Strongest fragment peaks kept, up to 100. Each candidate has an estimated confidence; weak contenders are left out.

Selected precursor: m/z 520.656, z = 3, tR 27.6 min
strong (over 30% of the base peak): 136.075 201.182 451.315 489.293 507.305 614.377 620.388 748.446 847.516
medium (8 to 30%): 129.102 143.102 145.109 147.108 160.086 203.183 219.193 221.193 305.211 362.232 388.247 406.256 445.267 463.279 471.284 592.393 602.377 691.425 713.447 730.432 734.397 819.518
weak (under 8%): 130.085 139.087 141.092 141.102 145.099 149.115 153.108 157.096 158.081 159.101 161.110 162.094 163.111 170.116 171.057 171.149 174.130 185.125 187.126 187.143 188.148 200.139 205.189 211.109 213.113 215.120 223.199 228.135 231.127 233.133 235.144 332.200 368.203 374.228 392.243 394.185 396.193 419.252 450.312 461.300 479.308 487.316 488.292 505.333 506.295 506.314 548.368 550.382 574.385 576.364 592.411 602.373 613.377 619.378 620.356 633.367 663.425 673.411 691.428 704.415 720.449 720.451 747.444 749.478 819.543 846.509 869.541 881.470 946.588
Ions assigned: 451.315 (y1 +K(itraq8)) | 614.377 (y2 +Y) | 713.447 (y3 +V) | 406.256 (b1 +(itraq8)-T) | 620.388 (b3 +IT) | 847.516 (b5 +LN) | 946.588 (b6 +V) | 602.377 (b3-H2O) | 592.393 (a3) | 819.518 (a5) | 136.075 (immonium Y) | 305.211 (whole tag)
Best candidate: (itraq8)-TITLNVYK(itraq8) 0.55 / (itraq8)-TTILNVYK(itraq8) 0.45
Precursor neutral mass: 1558.946 Da

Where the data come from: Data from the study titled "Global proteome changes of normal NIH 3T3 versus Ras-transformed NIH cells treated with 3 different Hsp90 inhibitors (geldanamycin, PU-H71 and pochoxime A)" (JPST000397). The sample was taken from Mus musculus. Sample conditions: material: cultured fibroblast cells; time: 24 h treatment; medium: DMEM with 10% fetal bovine serum; mixed in run: normal NIH-3T3 and Ras-transformed NIH-3T3 cells treated with vehicle (DMSO), geldanamycin, PU-H71 or pochoxime A. enzyme=trypsin. The instrument used was TripleTOF 5600.